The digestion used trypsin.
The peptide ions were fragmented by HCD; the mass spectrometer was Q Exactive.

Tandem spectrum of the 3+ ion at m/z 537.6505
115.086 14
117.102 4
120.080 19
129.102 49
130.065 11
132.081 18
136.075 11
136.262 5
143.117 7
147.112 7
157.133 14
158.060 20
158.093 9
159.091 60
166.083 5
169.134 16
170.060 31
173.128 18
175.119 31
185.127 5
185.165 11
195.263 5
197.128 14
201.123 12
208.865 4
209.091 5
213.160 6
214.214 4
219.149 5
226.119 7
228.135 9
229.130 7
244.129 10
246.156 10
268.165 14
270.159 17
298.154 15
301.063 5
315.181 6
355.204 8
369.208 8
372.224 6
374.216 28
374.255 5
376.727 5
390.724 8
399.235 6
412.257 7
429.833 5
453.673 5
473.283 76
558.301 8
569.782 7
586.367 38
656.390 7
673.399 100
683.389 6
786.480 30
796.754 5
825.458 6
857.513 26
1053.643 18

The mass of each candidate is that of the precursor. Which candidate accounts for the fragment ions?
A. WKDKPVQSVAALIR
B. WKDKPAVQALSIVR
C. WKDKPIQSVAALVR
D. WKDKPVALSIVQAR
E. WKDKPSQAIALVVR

Best fit: D

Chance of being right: 0.99
Assigned peaks: y1+ (175.119) | y2+ (246.156) | y3+ (374.216) | y4+ (473.283) | y5+ (586.367) | y6+ (673.399) | y7+ (786.480) | y8+ (857.513) | y10+ (1053.643) | b2+ (315.181) | b2++ (158.093) | b4+ (558.301) | b7+ (825.458) | b12++ (683.389) | y2-NH3+ (229.130) | b2-NH3+ (298.154) | b6-NH3++ (369.208) | int AL-CO (157.133) | int PV-CO (169.134) | int LS-CO (173.128) | int AL (185.127) | int IV-CO (185.165) | int PV (197.128) | int LS (201.123) | int IV (213.160) | int VQ (228.135) | int KD (244.129) | int PVA (268.165) | int KDK (372.224) | int IVQA (412.257) | W immonium (159.091)